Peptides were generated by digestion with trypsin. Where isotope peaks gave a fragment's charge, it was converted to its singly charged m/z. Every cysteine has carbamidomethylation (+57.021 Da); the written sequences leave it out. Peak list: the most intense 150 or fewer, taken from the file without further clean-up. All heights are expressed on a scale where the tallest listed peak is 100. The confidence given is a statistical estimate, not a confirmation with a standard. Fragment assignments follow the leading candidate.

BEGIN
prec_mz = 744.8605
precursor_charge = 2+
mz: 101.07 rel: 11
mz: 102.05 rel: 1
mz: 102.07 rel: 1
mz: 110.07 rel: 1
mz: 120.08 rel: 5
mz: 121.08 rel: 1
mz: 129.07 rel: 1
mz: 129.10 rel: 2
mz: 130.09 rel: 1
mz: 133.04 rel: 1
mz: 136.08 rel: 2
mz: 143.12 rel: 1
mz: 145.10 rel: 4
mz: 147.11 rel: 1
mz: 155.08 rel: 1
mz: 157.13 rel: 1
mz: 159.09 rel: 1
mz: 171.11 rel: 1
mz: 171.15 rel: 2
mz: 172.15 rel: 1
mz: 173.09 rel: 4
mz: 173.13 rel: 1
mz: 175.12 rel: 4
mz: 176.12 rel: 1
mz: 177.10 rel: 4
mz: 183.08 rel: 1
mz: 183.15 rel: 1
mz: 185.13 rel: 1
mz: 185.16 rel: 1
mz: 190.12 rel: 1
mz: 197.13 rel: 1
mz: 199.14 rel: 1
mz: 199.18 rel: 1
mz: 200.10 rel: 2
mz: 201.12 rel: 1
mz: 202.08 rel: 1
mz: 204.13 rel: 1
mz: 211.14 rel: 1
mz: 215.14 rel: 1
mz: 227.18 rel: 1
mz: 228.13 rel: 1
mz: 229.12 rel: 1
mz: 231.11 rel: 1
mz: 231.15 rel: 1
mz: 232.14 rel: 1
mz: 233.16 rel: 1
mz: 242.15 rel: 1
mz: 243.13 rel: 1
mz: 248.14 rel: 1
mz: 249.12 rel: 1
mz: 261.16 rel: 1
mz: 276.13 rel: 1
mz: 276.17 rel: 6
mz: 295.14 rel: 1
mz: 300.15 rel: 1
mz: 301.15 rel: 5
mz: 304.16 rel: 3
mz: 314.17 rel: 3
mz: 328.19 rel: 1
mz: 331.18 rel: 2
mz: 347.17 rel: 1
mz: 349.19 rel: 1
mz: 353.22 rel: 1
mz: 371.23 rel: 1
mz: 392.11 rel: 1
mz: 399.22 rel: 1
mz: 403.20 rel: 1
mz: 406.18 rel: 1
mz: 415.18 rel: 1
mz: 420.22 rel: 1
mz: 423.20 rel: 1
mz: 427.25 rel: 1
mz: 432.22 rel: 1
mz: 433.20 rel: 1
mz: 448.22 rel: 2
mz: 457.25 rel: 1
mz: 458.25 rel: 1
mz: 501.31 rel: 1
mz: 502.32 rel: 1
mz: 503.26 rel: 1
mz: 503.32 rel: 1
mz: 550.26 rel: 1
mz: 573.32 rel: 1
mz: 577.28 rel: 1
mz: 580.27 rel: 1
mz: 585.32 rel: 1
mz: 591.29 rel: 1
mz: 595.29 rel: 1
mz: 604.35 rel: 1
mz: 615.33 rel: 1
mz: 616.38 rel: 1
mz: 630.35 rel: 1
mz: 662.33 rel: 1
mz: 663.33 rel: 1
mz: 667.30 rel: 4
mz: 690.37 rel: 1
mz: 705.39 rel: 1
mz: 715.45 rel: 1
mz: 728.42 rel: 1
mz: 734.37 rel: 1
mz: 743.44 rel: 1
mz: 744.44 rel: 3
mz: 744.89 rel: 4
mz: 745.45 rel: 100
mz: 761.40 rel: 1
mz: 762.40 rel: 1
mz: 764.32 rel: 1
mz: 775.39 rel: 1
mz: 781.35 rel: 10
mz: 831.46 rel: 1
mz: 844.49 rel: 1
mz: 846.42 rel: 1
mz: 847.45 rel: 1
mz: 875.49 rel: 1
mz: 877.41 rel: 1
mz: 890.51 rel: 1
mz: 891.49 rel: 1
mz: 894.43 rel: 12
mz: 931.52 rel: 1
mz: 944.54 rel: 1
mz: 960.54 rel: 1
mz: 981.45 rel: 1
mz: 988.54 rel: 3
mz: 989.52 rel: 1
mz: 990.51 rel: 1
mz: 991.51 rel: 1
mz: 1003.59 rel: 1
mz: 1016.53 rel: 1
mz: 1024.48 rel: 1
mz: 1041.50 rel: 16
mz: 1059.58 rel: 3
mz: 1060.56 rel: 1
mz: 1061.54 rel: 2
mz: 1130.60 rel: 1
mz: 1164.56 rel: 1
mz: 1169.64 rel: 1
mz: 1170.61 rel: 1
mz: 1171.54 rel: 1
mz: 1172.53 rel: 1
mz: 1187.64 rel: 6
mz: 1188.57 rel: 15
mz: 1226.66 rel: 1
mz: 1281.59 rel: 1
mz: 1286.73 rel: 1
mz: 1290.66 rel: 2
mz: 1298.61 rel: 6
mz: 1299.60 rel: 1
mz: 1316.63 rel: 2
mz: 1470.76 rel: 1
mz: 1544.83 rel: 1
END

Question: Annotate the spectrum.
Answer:
ion	m/z
Q immonium	101.07
E immonium	102.05
Q immonium iso1	102.07
F immonium	120.08
F immonium iso1	121.08
a2	145.10
b2-H2O	155.08
b2	173.09
y1	175.12
y1 iso1	176.12
int AQ	200.10
int NS	202.08
int LN	228.13
int FL-CO	233.16
int QF-CO	248.14
int FL	261.16
int QF	276.13
int FF	295.14
b3	301.15
y2	304.16
int AQF	347.17
a4	420.22
int QFF	423.20
y3	433.20
b4	448.22
b5-H2O	577.28
y4	580.27
b5	595.29
y5	667.30
y6-NH3	764.32
y6	781.35
y7-NH3	877.41
y7	894.43
y8-NH3	1024.48
y8	1041.50
y9-NH3	1171.54
y9	1188.57
y10-H2O	1298.61
y10-NH3	1299.60
y10	1316.63

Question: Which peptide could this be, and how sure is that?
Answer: {"TAQFFLNSFEER": "99%"}

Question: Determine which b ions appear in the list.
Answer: b2, b3, b4 and b5.

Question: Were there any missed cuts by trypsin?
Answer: Zero.

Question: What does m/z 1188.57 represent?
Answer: m/z 1188.57 is assigned as y9, that is, the last 9 residues (FFLNSFEER), charge 1+.

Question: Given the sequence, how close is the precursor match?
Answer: The theoretical m/z is 744.8595, which gives an error of +1.3 ppm.